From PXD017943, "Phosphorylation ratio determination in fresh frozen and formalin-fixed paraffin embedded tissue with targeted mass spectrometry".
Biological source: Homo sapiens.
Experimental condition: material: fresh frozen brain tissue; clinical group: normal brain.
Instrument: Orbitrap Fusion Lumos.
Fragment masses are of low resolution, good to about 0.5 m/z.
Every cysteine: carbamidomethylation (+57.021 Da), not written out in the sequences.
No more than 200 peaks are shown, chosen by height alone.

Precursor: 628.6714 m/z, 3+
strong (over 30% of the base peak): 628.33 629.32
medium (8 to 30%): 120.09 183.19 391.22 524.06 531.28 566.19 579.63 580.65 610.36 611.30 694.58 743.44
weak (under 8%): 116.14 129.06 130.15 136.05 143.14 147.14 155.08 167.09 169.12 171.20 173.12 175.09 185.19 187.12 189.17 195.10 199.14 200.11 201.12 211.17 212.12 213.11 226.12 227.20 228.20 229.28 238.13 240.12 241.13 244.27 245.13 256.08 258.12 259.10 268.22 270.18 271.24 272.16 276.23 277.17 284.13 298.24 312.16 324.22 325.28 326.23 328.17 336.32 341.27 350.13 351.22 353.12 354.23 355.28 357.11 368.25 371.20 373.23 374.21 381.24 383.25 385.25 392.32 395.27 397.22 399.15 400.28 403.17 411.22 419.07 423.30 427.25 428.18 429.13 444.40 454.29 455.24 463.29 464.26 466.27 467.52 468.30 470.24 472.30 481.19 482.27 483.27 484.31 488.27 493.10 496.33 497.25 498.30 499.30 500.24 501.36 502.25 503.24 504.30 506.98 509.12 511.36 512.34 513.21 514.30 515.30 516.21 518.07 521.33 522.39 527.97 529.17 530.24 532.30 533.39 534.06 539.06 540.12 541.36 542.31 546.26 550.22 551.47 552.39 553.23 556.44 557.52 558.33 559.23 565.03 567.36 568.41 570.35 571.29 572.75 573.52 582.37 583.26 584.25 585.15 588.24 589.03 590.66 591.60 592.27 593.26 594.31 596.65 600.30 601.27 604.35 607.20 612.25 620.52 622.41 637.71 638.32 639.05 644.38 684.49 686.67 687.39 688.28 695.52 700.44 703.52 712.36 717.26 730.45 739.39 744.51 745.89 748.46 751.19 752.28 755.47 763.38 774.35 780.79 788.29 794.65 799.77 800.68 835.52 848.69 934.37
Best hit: STPLLVEPLPES[Phospho]PLRR (very strong, 99%)
Elemental formula: C81H139N22O27P
Theoretical neutral mass: 1882.9918 Da
Error: +0.3 ppm
Share of listed intensity explained: 9%
Protein match: PDZ domain-containing protein 4 (PDZD4, Q76G19)
Protein's organism: Homo sapiens
Fragment ions:
mz,ion
611.30,b6
610.36,y5-H3PO4
566.19,y14^3+
743.44,y12^2+
572.75,y9^2+
612.25,b6 13C
175.09,y1
637.71,y10^2+
512.34,b5
399.15,b4
189.17,b2
934.37,y7
444.40,y3